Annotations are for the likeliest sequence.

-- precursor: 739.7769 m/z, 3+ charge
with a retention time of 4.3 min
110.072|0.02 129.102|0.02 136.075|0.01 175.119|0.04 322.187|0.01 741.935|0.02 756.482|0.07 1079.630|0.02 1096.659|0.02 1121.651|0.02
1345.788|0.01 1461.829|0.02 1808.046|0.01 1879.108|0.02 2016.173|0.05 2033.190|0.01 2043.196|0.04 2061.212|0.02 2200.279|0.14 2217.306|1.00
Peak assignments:
| m/z | ion |
|---|---|
| 175.119 | y1 |
| 756.482 | y6 |
| 1096.659 | y9 |
| 2033.190 | y17 |
| 322.187 | b3 |
| 1121.651 | b10 |
| 1461.829 | b13 |
| 2043.196 | b18 |
| 1079.630 | y9-NH3 |
| 1879.108 | y16-NH3 |
| 2016.173 | y17-NH3 |
| 2217.306 | precursor |
| 110.072 | imm(H) |
Putative IDs:
* AIHAKRVTIMPKDIQLARR (0.90)
Elemental formula: C97H173N33O24S
Calculated mass: 2216.3052 Da
Precursor mass error: +1.7 ppm
Matched intensity: 86%
Backbone bonds with an ion: 5 of 18
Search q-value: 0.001
Measured neutral mass: 2216.309 Da
Residues the ladder does not order: A1-I2, A4-M10, P11-D13, I14-R18

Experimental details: Sample species: Mus musculus. Conditions of this sample: extract: 80% acetonitrile supernatant, HLB solid phase extraction, reduced and alkylated peptides. These are peptides measured without any protease digest. Data were collected on Q Exactive.